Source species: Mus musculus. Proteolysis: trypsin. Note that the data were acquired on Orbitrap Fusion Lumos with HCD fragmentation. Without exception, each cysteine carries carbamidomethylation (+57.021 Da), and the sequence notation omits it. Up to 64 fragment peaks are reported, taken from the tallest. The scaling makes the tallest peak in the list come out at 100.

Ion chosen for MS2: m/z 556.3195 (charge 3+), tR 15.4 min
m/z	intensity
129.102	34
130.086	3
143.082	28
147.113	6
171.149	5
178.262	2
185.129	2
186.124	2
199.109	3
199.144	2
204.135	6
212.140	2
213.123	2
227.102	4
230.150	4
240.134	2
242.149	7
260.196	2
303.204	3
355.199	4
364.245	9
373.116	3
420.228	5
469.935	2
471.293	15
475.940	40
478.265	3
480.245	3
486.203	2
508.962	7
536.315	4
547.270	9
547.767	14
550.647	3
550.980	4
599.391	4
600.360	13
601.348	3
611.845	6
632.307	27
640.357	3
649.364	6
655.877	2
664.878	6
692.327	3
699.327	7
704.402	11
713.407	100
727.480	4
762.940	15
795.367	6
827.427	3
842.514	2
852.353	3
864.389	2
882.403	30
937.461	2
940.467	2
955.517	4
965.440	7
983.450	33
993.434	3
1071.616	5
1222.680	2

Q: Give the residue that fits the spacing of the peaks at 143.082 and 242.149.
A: Peak-to-peak difference 99.067; matches valine (V), residue mass 99.068.

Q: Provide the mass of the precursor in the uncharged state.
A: M = (m/z − 1.00728) × 3 = 1665.937 Da.

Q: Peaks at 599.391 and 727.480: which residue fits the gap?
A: The residue matching the gap of 128.089 is lysine (K), residue mass 128.095.

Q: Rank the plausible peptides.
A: (+43.01)-VVPEKGTADKKPAVGK (confidence 0.85)

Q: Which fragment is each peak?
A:
  713.407 y14++
  475.940 y14+++
  129.102 y1-H2O
  143.082 b1
  762.940 y15++
  471.293 y5
  600.360 y12++
  704.402 y14-H2O++
  364.245 y7++
  508.962 y15+++
  242.149 b2
  147.113 y1
  664.878 y13++
  204.135 y2
  1071.616 y11
  599.391 y6
  227.102 int PE
  536.315 y11++
  355.199 int PEK
  727.480 y7
  550.980 p-NH3+++ 13C
  130.086 y1-NH3
  550.647 p-NH3+++
  199.109 int PE-CO
  303.204 y3
  655.877 y13-H2O++
  940.467 b9
  842.514 y8
  186.124 y2-H2O